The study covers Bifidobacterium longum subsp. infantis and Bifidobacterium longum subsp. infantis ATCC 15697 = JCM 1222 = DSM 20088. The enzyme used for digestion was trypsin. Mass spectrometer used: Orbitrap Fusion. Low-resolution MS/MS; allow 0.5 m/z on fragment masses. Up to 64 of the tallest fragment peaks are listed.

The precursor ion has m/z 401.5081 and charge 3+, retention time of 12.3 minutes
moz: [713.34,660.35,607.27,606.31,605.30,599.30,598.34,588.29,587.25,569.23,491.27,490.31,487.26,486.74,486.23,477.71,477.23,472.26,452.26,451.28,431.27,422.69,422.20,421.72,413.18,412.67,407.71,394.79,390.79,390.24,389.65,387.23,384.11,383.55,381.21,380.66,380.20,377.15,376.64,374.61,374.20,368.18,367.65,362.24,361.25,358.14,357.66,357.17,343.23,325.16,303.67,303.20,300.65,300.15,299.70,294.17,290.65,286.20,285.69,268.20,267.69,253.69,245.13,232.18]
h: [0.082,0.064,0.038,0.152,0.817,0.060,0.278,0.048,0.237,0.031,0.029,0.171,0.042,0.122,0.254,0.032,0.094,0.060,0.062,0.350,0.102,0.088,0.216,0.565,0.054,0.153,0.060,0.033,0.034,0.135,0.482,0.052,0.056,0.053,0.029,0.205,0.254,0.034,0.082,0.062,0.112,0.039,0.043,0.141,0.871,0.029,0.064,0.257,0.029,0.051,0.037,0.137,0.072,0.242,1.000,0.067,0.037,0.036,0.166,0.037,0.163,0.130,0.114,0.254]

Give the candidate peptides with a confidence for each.
AHEIM[Oxidation]DEEGR (0.99)

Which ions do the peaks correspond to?
232.18 y2+ | 361.25 y3+ | 490.31 y4+ | 605.30 y5+ | 303.20 y5++ | 376.64 y6++ | 451.28 b4+ | 598.34 b5+ | 299.70 b5++ | 713.34 b6+ | 357.17 b6++ | 421.72 b7++ | 486.23 b8++ | 343.23 y3-H2O+ | 472.26 y4-H2O+ | 412.67 b7-H2O++ | 477.23 b8-H2O++ | 362.24 y3+ M+1 | 452.26 b4+ M+1 | 491.27 y4+ M+1 | 599.30 b5+ M+1 | 606.31 y5+ M+1

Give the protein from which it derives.
Pyruvate kinase (Blon_1745, B7GSZ0, Bifidobacterium longum), residues 206 to 215; it is shared, with other genes numbering 1.

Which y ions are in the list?
y2, y3, y4, y5 and y6.

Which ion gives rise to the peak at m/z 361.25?
m/z 361.25 is y3+: the last 3 residues (EGR), charge 1+.